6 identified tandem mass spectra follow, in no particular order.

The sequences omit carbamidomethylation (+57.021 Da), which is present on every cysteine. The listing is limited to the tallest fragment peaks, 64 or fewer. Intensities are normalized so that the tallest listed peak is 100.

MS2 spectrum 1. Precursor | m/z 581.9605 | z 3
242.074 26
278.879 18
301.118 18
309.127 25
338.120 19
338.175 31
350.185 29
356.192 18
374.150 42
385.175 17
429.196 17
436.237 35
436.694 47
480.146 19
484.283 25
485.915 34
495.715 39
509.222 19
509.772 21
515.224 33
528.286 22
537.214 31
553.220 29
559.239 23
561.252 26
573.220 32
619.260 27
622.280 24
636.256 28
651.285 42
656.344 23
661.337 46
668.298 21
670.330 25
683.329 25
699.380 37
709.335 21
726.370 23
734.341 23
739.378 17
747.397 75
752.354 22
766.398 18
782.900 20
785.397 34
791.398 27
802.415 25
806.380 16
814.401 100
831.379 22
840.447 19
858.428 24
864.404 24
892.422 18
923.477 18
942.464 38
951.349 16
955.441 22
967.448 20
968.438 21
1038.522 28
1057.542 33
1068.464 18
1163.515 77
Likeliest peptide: FQNWLLQDNTHSIK [0.90]
Modifications: none
Theoretical neutral mass: 1742.8740 Da
Species: Mus musculus
What each peak is: 814.401 -> y7; 942.464 -> y8; 699.380 -> y6; 785.397 -> b6-NH3; 1038.522 -> y9-NH3; 484.283 -> y4; 802.415 -> b6; 734.341 -> b12-NH3²⁺; 559.239 -> b4-NH3; 726.370 -> y12-NH3²⁺; 528.286 -> y9²⁺

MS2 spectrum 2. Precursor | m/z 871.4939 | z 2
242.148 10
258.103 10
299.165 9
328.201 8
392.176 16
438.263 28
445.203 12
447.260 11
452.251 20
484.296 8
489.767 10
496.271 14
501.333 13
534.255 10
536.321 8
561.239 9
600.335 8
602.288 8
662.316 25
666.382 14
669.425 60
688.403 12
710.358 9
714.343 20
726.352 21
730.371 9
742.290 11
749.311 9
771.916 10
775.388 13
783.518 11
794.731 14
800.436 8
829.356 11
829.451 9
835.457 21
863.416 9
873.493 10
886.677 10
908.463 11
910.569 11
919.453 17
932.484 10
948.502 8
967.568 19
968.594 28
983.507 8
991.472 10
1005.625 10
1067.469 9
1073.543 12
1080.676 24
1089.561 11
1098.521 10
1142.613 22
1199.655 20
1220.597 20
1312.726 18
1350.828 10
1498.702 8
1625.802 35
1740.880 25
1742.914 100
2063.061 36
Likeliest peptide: EYVAAQLGQLPAQLLK [0.90]
Modifications: none
Theoretical neutral mass: 1740.9774 Da
What each peak is: 669.425 -> y6; 662.316 -> b6; 1080.676 -> y10; 967.568 -> y9; 392.176 -> b3; 775.388 -> b7; 501.333 -> y4; 1073.543 -> b10; 445.203 -> b4-H2O; 910.569 -> y8; 242.148 -> internal-VAA; 534.255 -> b5; 1350.828 -> y13; 484.296 -> y9²⁺

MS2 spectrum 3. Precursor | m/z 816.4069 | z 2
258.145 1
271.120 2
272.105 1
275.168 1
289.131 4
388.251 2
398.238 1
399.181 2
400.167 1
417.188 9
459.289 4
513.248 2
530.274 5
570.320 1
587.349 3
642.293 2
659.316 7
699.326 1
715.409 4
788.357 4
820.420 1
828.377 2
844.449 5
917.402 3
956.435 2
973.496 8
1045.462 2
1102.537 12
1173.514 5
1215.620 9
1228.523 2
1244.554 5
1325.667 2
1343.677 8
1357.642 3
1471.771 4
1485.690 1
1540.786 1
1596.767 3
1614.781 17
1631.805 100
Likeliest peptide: CKQLEEEQQALQK [0.99]
Modifications: only the fixed ones
Theoretical neutral mass: 1630.7985 Da
Species: Mus musculus
What each peak is: 1631.805 -> parent; 1102.537 -> y9; 417.188 -> b3; 1215.620 -> y10; 1343.677 -> y11; 973.496 -> y8; 659.316 -> b5; 1244.554 -> b10; 530.274 -> b4; 844.449 -> y7; 1173.514 -> b9; 788.357 -> b6; 1471.771 -> y12; 715.409 -> y6; 289.131 -> b2; 459.289 -> y4; 587.349 -> y5; 1357.642 -> b11; 917.402 -> b7; 388.251 -> y3; 271.120 -> b2-H2O; 1045.462 -> b8; 1325.667 -> y11-H2O; 642.293 -> b5-NH3; 513.248 -> b4-NH3; 399.181 -> b3-H2O; 275.168 -> y2; 272.105 -> b2-NH3; 1485.690 -> b12; 258.145 -> y2-NH3; 400.167 -> b3-NH3; 570.320 -> y5-NH3

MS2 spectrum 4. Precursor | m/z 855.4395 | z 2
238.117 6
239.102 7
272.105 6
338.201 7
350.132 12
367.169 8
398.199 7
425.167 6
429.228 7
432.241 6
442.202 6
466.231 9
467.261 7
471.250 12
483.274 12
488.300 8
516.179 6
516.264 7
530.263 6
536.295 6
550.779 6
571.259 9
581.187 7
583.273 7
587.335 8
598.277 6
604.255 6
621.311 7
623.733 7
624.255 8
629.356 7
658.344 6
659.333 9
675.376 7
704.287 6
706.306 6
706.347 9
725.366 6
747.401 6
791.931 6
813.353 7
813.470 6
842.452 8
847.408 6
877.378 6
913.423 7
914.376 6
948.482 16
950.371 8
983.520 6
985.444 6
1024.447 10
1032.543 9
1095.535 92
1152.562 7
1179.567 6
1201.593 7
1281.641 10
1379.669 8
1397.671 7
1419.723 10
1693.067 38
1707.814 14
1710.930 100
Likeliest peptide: LSLDSVFNSANSLNTK [0.90]
Modifications: none
Theoretical neutral mass: 1708.8632 Da
Species: Mus musculus
What each peak is: 1095.535 -> y10; 948.482 -> y9; 1281.641 -> y12; 659.333 -> y6-NH3; 466.231 -> y9-NH3²⁺; 1379.669 -> y13-NH3; 429.228 -> b4; 516.264 -> b5; 747.401 -> y7; 658.344 -> y6-H2O

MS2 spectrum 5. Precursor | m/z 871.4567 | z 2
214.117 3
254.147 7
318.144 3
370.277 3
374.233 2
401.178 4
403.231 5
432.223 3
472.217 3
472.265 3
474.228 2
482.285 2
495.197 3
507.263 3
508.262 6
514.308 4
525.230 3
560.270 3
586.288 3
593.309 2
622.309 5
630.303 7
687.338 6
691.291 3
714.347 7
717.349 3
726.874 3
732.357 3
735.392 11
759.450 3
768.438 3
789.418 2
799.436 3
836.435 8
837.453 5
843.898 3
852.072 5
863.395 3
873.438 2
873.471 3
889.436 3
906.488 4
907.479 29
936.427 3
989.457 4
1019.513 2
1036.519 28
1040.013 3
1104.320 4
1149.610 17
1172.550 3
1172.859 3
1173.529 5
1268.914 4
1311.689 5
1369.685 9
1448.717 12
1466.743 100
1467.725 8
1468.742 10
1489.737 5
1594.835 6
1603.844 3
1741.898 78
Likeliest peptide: FKPGYLEATLNWFR [0.99]
Modifications: none
Theoretical neutral mass: 1740.8988 Da
Species: Mus musculus
What each peak is: 1466.743 -> y12; 1741.898 -> parent; 907.479 -> y7; 1036.519 -> y8; 1149.610 -> y9; 1448.717 -> y12-H2O; 735.392 -> y5; 1369.685 -> y11; 836.435 -> y6; 508.262 -> y3; 1594.835 -> y13; 622.309 -> y4; 560.270 -> internal-PGYLE; 318.144 -> internal-PGY; 889.436 -> b8-NH3; 593.309 -> b5; 789.418 -> y13-NH3²⁺

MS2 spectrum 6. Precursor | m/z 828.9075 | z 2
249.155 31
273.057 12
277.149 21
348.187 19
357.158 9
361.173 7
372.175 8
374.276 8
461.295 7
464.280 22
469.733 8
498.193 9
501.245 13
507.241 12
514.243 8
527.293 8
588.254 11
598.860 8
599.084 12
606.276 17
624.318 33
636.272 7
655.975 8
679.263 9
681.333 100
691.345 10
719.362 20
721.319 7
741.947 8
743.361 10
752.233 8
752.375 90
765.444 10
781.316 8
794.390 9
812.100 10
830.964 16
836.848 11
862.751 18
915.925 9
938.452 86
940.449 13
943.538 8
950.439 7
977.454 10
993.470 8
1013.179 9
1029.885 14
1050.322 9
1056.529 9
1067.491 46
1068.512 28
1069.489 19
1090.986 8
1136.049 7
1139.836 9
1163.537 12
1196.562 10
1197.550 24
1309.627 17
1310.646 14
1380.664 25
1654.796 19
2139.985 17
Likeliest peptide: YIALEEWAGCFGIK [0.99]
Modifications: only the fixed ones
Theoretical neutral mass: 1655.8018 Da
Species: Mus musculus
What each peak is: 681.333 -> y6; 752.375 -> y7; 938.452 -> y8; 1067.491 -> y9; 624.318 -> y5; 1380.664 -> y12; 464.280 -> y4; 719.362 -> b6; 348.187 -> b3; 1309.627 -> y11; 1196.562 -> y10; 372.175 -> internal-LEE; 469.733 -> y8²⁺

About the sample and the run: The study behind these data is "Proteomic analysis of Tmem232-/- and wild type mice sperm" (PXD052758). The sample analysed here came from Mus musculus. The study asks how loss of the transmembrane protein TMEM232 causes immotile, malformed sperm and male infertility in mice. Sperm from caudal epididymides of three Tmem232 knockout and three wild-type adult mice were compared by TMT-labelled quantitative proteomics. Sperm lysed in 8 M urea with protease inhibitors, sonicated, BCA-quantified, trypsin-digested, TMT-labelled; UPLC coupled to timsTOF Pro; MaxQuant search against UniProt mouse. Digested with trypsin. The data come from timsTOF Pro. Fragment peaks have been charge-reduced to 1+ wherever their charge could be determined.